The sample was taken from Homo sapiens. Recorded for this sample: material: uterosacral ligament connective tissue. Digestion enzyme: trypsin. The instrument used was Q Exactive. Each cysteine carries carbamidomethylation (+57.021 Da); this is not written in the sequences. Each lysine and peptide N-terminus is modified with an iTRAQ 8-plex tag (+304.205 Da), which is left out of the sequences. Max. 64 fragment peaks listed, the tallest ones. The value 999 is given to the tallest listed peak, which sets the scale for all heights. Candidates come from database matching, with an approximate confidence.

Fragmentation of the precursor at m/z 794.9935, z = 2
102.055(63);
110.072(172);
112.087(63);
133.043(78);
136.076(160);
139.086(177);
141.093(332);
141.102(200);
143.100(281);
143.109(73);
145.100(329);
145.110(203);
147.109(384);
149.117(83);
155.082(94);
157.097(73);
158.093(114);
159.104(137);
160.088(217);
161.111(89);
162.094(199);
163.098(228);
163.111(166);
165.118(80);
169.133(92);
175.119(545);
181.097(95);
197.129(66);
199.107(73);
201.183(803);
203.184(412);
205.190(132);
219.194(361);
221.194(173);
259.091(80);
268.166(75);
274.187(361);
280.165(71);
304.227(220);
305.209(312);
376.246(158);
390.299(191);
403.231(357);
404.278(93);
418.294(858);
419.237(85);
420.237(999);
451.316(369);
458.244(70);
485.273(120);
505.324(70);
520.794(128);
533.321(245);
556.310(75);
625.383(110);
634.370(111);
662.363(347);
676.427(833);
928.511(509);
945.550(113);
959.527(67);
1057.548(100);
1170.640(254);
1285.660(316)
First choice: LPVALDPGAK
Chance of being right: 90%
Next best: none
Modified residues: only the fixed ones | Chemical formula: C59[13C]14H125N17[15N]2O19 | Monoisotopic mass: 1587.9810 Da | Explained intensity: 16% | Bonds covered: 3 of 9 | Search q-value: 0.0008 | Neutral mass: 1587.972 Da | Order taken from the database: P2-D6, P7-A9
Peak assignments:
102.055(63) (n/a);
110.072(172) (n/a);
112.087(63) (n/a);
133.043(78) (n/a);
136.076(160) (n/a);
139.086(177) (n/a);
141.093(332) (n/a);
141.102(200) (n/a);
143.100(281) (n/a);
143.109(73) (n/a);
145.100(329) (n/a);
145.110(203) (n/a);
147.109(384) (n/a);
149.117(83) (n/a);
155.082(94) (n/a);
157.097(73) (n/a);
158.093(114) (n/a);
159.104(137) (n/a);
160.088(217) (n/a);
161.111(89) (n/a);
162.094(199) (n/a);
163.098(228) (n/a);
163.111(166) (n/a);
165.118(80) (n/a);
169.133(92) (n/a);
175.119(545) (n/a);
181.097(95) (n/a);
197.129(66) (n/a);
199.107(73) (n/a);
201.183(803) (n/a);
203.184(412) (n/a);
205.190(132) (n/a);
219.194(361) (n/a);
221.194(173) (n/a);
259.091(80) (n/a);
268.166(75) (n/a);
274.187(361) (n/a);
280.165(71) (n/a);
304.227(220) (n/a);
305.209(312) (n/a);
376.246(158) (n/a);
390.299(191) (a1);
403.231(357) (n/a);
404.278(93) (n/a);
418.294(858) (b1);
419.237(85) (n/a);
420.237(999) (n/a);
451.316(369) (y1);
458.244(70) (n/a);
485.273(120) (n/a);
505.324(70) (y2-17);
520.794(128) (n/a);
533.321(245) (n/a);
556.310(75) (n/a);
625.383(110) (n/a);
634.370(111) (n/a);
662.363(347) (n/a);
676.427(833) (y4);
928.511(509) (n/a);
945.550(113) (n/a);
959.527(67) (n/a);
1057.548(100) (n/a);
1170.640(254) (n/a);
1285.660(316) (n/a)